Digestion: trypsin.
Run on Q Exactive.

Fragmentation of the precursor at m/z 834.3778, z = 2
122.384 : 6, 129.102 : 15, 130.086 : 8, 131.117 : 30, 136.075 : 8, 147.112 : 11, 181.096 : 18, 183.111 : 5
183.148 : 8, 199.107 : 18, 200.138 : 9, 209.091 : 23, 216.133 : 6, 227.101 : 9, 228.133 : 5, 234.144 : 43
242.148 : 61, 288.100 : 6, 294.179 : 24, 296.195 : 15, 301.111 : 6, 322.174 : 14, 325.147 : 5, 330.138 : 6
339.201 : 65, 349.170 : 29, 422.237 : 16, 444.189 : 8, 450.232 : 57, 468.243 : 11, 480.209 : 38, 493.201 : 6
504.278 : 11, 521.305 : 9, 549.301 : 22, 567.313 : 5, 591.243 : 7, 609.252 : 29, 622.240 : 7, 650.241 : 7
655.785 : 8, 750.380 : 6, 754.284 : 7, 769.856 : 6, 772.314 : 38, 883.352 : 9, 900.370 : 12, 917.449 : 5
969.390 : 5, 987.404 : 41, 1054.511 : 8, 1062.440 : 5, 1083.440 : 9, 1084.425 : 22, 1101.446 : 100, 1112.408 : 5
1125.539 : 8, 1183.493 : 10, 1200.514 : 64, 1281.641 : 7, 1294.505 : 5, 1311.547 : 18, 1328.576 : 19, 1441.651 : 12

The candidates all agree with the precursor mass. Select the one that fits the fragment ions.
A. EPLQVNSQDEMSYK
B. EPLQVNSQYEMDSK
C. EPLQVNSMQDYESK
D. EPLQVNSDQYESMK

B
Ion types: b and y; matched: 12 for A, 16 for B, 12 for C and 11 for D.

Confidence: 0.90
Assignments:
147.112,y1
234.144,y2
349.170,y3
480.209,y4
609.252,y5
772.314,y6
900.370,y7
987.404,y8
1101.446,y9
1200.514,y10
1328.576,y11
1441.651,y12
769.856,y13++
227.101,b2
468.243,b4
567.313,b5
129.102,y1-H2O
130.086,y1-NH3
216.133,y2-H2O
591.243,y5-H2O
883.352,y7-NH3
969.390,y8-H2O
1083.440,y9-H2O
1084.425,y9-NH3
1183.493,y10-NH3
1311.547,y11-NH3
655.785,y11-H2O++
209.091,b2-H2O
322.174,b3-H2O
450.232,b4-H2O
549.301,b5-H2O
750.380,b7-H2O
199.107,a2
200.138,int. QV-CO
228.133,int. QV
242.148,int. LQ
330.138,int. NSQ
339.201,int. PLQ
493.201,int. NSQY
136.075,imm. Y